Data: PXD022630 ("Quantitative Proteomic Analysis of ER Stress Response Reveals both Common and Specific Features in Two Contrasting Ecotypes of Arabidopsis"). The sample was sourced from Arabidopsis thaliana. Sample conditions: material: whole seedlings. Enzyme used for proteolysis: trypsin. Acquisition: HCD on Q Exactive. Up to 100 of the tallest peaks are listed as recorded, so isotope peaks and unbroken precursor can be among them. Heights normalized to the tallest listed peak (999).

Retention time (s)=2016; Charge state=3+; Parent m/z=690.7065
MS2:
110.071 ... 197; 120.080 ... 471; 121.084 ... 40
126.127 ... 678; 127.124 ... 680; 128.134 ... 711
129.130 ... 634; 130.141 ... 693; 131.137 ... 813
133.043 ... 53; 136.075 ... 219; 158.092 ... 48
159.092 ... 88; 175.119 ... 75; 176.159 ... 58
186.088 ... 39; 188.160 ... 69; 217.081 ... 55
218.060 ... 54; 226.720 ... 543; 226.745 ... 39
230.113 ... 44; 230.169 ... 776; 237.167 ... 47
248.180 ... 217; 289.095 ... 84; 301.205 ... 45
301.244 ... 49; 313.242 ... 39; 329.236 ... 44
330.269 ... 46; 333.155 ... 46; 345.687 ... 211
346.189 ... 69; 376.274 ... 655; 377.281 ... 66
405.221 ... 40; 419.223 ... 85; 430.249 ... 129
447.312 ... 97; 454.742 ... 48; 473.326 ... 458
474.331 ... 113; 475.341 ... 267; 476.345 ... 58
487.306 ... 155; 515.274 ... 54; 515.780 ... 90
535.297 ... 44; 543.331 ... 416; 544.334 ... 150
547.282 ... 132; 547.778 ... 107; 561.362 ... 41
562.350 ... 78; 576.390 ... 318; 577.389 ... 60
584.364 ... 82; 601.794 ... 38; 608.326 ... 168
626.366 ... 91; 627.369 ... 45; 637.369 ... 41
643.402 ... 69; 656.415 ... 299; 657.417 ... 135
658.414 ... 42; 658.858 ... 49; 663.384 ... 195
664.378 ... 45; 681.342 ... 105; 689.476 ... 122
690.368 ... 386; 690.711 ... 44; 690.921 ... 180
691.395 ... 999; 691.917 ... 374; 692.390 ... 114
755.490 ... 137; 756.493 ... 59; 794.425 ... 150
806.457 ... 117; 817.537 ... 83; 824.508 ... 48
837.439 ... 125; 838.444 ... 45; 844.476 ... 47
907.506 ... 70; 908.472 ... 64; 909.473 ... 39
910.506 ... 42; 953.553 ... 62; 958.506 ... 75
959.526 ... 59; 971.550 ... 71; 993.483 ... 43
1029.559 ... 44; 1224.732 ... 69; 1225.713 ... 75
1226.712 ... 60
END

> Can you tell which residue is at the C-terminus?
Lysine, written K.

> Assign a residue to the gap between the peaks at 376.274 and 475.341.
Gap of 99.067 observed, consistent with residue mass 99.068 for valine (V).

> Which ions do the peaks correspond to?
y(1) at 376.27, y(2) at 475.34, y(3) at 576.39, y(6) at 817.54, b(2) at 430.25, b(3) at 543.33, b(5) at 837.44, b(6) at 908.47, b(4)-CH4SO at 626.37, b(6)-CH4SO at 844.48, b(7)-CH4SO at 958.51, b(8)-CH4SO at 1029.56, p^3 at 690.71, internal AC[+57.0215]G at 289.10, internal FAN at 333.16, immonium F at 120.08, immonium C(cam) at 133.04, cleaved tag at 230.17, tag reporter at 126.13, tag reporter at 127.12, tag reporter at 128.13, tag reporter at 129.13, tag reporter at 130.14, tag reporter at 131.14, immonium F 13C at 121.08, y(1) 13C at 377.28, y(2) 13C at 476.35, b(3) 13C at 544.33, y(3) 13C at 577.39, b(4)-CH4SO 13C at 627.37, b(5) 13C at 838.44, b(6) 13C at 909.47

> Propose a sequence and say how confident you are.
[+229.1629]-EALM[+15.9949]FANAC[+57.0215]GALTVK[+229.1629]
Chance of being right: 99%